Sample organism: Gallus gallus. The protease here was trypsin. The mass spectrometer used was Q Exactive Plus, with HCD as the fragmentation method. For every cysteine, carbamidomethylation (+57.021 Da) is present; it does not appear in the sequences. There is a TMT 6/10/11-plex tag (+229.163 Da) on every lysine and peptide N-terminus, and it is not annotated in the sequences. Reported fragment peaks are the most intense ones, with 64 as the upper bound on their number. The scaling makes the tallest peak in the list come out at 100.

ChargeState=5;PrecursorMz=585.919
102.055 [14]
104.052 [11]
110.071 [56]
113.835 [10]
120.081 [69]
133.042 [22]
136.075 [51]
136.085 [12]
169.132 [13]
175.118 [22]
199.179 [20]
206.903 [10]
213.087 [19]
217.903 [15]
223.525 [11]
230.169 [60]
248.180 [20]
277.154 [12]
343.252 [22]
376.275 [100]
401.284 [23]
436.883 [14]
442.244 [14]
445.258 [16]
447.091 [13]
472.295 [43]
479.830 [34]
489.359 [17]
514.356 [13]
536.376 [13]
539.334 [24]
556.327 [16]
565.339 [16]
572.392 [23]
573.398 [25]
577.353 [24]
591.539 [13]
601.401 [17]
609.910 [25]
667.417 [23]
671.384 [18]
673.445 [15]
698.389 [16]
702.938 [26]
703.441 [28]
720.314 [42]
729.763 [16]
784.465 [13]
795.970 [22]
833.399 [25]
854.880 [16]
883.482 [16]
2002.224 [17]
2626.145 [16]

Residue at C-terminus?
Arginine (R).

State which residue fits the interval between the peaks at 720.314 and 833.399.
A difference of 113.085 is observed; it matches leucine or isoleucine (L/I), residue mass 113.084.

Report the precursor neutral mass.
Evaluating 5 × (m/z − 1.00728) gives 2924.559 Da.

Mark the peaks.
175.118 = y1 +R | 401.284 = y3 +LI | 601.401 = y5 +SI | 479.830 = y6++ +K | 536.376 = y7++ +L | 609.910 = y8++ +F | 667.417 = y9++ +D | 702.938 = y10++ +A | 795.970 = y12++ +GE | 698.389 = y16+++ | 445.258 = b2 +TN | 720.314 = b4 +CD | 833.399 = b5 +L | 102.055 = immonium E | 110.071 = immonium H | 120.081 = immonium F | 133.042 = immonium C(cam) | 230.169 = cleaved tag | 703.441 = y10++ 13C

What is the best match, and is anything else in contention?
TNCDLLHDHGEADFLKSILIR [high]

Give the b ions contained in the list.
b2, b4 and b5.

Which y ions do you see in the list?
y1, y3, y5, y6, y7, y8, y9, y10, y12 and y16.

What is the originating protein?
Albumin (ALB, P19121), residues 418 to 438.